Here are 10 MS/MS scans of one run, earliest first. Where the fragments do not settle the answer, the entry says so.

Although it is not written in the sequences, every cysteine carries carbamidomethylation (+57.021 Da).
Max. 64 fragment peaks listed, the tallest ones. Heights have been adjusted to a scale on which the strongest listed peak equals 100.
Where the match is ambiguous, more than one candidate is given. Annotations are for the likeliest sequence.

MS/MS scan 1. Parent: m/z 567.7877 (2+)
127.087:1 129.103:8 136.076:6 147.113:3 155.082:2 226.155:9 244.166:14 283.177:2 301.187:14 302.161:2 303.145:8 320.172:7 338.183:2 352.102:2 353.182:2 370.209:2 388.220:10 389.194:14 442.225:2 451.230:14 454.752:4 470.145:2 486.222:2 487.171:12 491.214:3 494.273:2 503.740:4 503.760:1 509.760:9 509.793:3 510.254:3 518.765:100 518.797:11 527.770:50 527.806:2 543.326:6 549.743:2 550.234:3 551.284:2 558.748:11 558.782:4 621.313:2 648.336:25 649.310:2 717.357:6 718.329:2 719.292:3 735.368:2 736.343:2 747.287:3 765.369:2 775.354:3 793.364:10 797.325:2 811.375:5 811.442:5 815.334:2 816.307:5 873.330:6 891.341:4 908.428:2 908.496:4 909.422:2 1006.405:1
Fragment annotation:
y5 543.326
y9 909.422
y10 2+ +P 503.740
b2 +KP 226.155
b3 +G 283.177
y9-H3PO4 811.442
y10-H3PO4 908.496
y10-H3PO4 2+ 454.752
b6-H3PO4 494.273
prec-H3PO4 2+ 518.797
prec-H2O 2+ 558.782
Plausible peptides: {"KPGAAS(ph)PLASR": "90%"}
Mass error: +1.3 ppm
Explained intensity: 11%
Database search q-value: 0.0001

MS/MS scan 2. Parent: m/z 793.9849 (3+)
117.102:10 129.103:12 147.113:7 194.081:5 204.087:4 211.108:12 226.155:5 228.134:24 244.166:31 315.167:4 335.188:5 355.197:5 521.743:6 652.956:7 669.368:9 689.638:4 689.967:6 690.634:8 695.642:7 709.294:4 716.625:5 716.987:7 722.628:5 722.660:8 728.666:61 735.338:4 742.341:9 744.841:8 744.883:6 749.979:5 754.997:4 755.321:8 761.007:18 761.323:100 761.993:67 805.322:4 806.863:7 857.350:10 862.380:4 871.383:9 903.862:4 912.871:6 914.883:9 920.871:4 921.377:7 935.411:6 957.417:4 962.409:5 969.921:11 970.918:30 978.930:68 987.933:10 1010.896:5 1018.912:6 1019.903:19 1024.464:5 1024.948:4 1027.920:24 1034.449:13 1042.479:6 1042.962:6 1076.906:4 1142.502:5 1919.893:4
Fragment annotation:
y1 +K 147.113
y2 +P 244.166
y17 2+ 1076.906
b2 +VQ 228.134
b3 +S 315.167
b15 2+ 920.871
y1-H2O 129.103
y2-H2O 226.155
y3-H2O 355.197
y6-H3PO4 669.368
y6-H3PO4 2+ 335.188
y9-H3PO4 1042.479
y9-H3PO4 2+ 521.743
y17-H3PO4 2+ 1027.920
b2-NH3 211.108
b10-H3PO4 1142.502
b17-H3PO4 2+ 1019.903
prec-H3PO4 3+ 761.323
b15 2+ M+1 921.377
Plausible peptides: {"VQSQEETRS(ph)DEEDRAS(ph)EPK": "40%", "VQSQEET(ph)RSDEEDRAS(ph)EPK": "25%", "VQS(ph)QEETRSDEEDRAS(ph)EPK": "20%"}

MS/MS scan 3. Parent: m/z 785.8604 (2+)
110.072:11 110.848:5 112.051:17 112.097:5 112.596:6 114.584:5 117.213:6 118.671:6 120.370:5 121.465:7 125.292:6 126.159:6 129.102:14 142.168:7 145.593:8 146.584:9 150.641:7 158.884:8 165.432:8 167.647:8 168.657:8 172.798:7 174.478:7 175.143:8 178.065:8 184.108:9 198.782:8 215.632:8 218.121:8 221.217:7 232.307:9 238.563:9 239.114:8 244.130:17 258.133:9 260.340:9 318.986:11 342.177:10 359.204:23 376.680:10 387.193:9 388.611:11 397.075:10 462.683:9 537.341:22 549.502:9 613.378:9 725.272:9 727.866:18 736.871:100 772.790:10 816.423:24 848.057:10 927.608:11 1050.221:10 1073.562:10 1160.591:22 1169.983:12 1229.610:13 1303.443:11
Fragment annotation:
y3 +PSR 359.204
y7 816.423
y10 +GSI 1073.562
y11 +S 1160.591
b2 +KD 244.130
y3-NH3 342.177
y12-H3PO4 1229.610
prec-H3PO4 2+ 736.871
Plausible peptides: {"KDS(ph)SGSISEQLPSR": "80%", "KDSS(ph)GSISEQLPSR": "5%"}

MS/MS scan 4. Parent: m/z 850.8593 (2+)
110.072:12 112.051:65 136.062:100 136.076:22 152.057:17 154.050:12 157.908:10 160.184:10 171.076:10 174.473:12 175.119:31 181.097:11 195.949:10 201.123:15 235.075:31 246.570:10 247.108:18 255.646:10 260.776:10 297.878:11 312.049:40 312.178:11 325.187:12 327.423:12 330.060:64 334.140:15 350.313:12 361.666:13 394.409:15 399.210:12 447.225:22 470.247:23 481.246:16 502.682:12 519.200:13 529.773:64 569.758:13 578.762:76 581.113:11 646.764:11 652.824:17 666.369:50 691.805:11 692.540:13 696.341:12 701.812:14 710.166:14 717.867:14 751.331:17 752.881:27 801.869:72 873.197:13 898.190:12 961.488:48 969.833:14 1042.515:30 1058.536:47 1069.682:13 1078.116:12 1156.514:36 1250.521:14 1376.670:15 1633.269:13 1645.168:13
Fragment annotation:
y1 +R 175.119
y2 +H 312.178
y3 +S 399.210
y4 +A 470.247
y6 +PV 666.369
y10 1156.514
y10 2+ 578.762
b2 +IS 201.123
y9-H3PO4 961.488
y9-H3PO4 2+ 481.246
y10-H3PO4 1058.536
y10-H3PO4 2+ 529.773
y10-H2O 2+ 569.758
y12-H3PO4 2+ 701.812
b4-H3PO4 447.225
prec-H3PO4 2+ 801.869
imm H 110.072
imm Y 136.076
Plausible peptides: {"ISYT(ph)PPES(ph)PVASHR": "99%"}
Mass error: +1.9 ppm
Explained intensity: 41%

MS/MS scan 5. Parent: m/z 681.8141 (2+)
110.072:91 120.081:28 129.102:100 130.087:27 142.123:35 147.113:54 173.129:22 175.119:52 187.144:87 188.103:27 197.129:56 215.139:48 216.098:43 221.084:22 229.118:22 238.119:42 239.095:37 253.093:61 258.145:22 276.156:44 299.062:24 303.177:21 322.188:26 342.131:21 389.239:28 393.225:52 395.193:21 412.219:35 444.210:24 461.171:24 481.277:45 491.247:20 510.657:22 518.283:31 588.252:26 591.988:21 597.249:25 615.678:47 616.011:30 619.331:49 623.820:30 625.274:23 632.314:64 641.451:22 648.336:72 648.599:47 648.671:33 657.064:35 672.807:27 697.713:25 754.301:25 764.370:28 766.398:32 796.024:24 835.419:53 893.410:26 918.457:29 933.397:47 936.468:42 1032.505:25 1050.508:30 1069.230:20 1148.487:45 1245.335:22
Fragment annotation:
y1 +K 147.113
y2 +E 276.156
y3 +I 389.239
y4 +E 518.283
y5 +T 619.331
y6 +F 766.398
y7 +S(ph) 933.397
y9 +NT 1148.487
y10 2+ +T 625.274
b2 +LT 215.139
y1-H2O 129.102
y1-NH3 130.087
y2-H2O 258.145
y7-H3PO4 835.419
y8-H3PO4 936.468
y9-H3PO4 1050.508
b2-H2O 197.129
b4-H2O 412.219
a2 187.144
prec-H2O 2+ 672.807
int FTEI 491.247
imm F 120.081
Plausible peptides: {"LTNTS(ph)FTEIEK": "98%"}
Mass error: +1.5 ppm
Explained intensity: 40%
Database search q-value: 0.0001

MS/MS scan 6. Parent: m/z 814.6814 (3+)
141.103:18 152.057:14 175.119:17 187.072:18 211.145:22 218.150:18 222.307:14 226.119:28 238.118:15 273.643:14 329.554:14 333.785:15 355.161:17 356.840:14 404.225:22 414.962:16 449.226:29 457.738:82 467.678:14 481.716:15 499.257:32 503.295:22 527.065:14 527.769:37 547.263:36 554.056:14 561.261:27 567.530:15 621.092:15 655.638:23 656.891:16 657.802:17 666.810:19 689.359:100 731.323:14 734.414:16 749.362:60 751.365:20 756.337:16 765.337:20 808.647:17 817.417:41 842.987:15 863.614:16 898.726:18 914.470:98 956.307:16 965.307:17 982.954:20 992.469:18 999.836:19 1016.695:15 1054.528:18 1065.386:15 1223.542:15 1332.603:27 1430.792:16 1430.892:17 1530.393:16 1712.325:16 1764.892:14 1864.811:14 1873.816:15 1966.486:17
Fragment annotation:
y1 +R 175.119
y3 +QT 404.225
y4 +V 503.295
y6 +GE 689.359
y7 +Q 817.417
y8 +P 914.470
y8 2+ 457.738
y11 +AGT(ph) 1223.542
b2 +LP 211.145
b7 751.365
y8-NH3 2+ 449.226
y9-H3PO4 2+ 499.257
y10-H3PO4 1054.528
y10-H3PO4 2+ 527.769
b10-H3PO4 992.469
int PQE 355.161
Plausible peptides: {"LPAPQEDTAS(ph)EAGT(ph)PQGEVQTR": "60%", "LPAPQEDT(ph)ASEAGT(ph)PQGEVQTR": "40%"}

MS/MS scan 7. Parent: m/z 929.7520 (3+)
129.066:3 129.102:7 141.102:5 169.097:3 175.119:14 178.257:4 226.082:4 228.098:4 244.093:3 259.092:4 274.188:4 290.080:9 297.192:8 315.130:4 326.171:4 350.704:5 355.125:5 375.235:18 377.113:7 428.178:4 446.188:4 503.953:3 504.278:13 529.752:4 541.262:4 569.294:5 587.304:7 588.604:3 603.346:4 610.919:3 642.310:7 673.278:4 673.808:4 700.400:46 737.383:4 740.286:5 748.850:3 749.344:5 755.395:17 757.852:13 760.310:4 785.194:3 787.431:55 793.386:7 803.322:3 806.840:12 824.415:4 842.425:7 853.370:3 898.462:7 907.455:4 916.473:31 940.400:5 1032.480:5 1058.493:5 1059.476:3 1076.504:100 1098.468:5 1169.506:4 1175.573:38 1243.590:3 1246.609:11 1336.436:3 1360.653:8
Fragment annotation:
y1 +R 175.119
y2 +V 274.188
y3 +T 375.235
y4 +E 504.278
y5 +V 603.346
y6 +P 700.400
y6 2+ 350.704
y7 +S 787.431
y8 +E 916.473
y9 +C 1076.504
y10 +V 1175.573
y11 +A 1246.609
y12 +N 1360.653
b6 740.286
b7 +L 853.370
b8 +S 940.400
b10 +TG 1098.468
b11 +A 1169.506
b15 2+ 806.840
y8-H2O 898.462
y9-H2O 1058.493
y9-NH3 1059.476
y9-H2O 2+ 529.752
b2-H3PO4 169.097
b3-H3PO4 297.192
b5-H3PO4 541.262
b6-H3PO4 642.310
b7-H3PO4 755.395
b8-H3PO4 842.425
b15-H3PO4 2+ 757.852
int GA 129.066
int EN-H2O 226.082
int EN 244.093
int EE 259.092
int CE 290.080
int ENA 315.130
int PVE 326.171
int CES 377.113
Plausible peptides: {"S(ph)VKEDTLSTGAEENAVCESPVETVR": "90%", "SVKEDT(ph)LSTGAEENAVCESPVETVR": "5%"}
Mass error: +0.9 ppm
Explained intensity: 82%
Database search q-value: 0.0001

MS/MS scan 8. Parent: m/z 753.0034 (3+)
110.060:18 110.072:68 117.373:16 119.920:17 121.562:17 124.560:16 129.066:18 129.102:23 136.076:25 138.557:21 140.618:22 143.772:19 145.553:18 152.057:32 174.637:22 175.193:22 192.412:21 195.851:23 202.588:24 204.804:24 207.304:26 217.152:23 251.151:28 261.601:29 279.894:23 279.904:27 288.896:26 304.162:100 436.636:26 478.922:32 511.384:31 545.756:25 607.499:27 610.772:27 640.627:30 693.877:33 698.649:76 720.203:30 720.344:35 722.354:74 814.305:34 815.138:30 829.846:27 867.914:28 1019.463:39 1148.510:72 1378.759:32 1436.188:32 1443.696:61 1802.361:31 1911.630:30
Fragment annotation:
y2 +ER 304.162
y8 1019.463
y9 +E 1148.510
y12 +PVV 1443.696
y12 2+ 722.354
y18 3+ 698.649
b7 814.305
prec-H3PO4 3+ 720.344
imm Y 136.076
Plausible peptides: {"YPS(ph)GSEIPVVEDEEKVDER": "35%", "YPSGS(ph)EIPVVEDEEKVDER": "20%", "Y(ph)PSGSEIPVVEDEEKVDER": "5%"}

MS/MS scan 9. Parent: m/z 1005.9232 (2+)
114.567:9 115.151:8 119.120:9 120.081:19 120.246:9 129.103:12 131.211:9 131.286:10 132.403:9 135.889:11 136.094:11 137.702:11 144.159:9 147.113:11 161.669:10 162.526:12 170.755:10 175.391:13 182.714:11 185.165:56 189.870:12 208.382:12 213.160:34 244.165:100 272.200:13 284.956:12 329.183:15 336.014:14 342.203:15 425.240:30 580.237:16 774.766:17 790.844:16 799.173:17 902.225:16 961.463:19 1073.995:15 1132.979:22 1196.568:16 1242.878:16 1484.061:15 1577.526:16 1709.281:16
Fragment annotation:
y1 +K 147.113
y2 +P 244.165
b2 +IV 213.160
b3 +E 342.203
y1-H2O 129.103
y9-H3PO4 961.463
b4-H3PO4 425.240
a2 185.165
imm F 120.081
Plausible peptides: {"IVET(ph)INSDSDS(ph)EFGIPK": "30%", "IVETINS(ph)DSDS(ph)EFGIPK": "25%", "IVET(ph)INSDS(ph)DSEFGIPK": "15%", "IVETINS(ph)DS(ph)DSEFGIPK": "15%"}

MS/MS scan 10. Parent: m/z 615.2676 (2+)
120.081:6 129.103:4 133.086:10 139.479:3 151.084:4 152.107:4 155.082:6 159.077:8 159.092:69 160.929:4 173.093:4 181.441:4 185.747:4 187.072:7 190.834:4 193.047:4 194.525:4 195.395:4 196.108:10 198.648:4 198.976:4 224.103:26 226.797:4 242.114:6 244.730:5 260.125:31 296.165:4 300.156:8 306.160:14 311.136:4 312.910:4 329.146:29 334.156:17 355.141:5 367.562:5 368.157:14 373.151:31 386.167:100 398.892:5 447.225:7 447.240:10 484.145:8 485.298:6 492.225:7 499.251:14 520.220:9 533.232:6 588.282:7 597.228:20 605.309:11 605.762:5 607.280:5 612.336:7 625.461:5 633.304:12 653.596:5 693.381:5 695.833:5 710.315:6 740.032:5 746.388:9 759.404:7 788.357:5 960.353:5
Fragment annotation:
y3 +PGS 260.125
y5 +GS(ph) 484.145
y6 +L 597.228
y7 +L 710.315
b2 +GE 187.072
b3 +W 373.151
b4 +F 520.220
b5 +L 633.304
b6 +L 746.388
y3-H2O 242.114
y4-H3PO4 329.146
y5-H3PO4 386.167
y6-H3PO4 499.251
y7-H3PO4 612.336
y8-H3PO4 759.404
b3-H2O 355.141
a2 159.077
a4 492.225
a5 605.309
int PG 155.082
int WF-CO 306.160
int WF 334.156
int WFL 447.240
imm F 120.081
imm W 159.092
Plausible peptides: {"GEWFLLGS(ph)PGS": "98%"}
Mass error: +3.3 ppm
Explained intensity: 67%
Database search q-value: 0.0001

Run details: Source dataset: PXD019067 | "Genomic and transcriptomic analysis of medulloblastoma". The material is from Mus musculus. The study asks how loss of the nuclear-envelope phosphatase CTDNEP1 drives MYC-amplified medulloblastoma. Label-free phosphoproteomics compared primary cerebellar neural progenitor cells from Ctdnep1 conditional knockout mice with control mice to find candidate CTDNEP1 substrates. Primary cerebellar neural progenitor cells, trypsin digestion, phosphopeptide analysis; nano-LC (EASY-nLC 1200, PepMap C18, 260 min gradient) on Orbitrap Fusion Lumos, data-dependent HCD MS/MS, label-free; PEAKS Studio 8.5. Sample details: material: cerebellar neural progenitor cells (primary culture); extract: phosphopeptides. Digest: trypsin.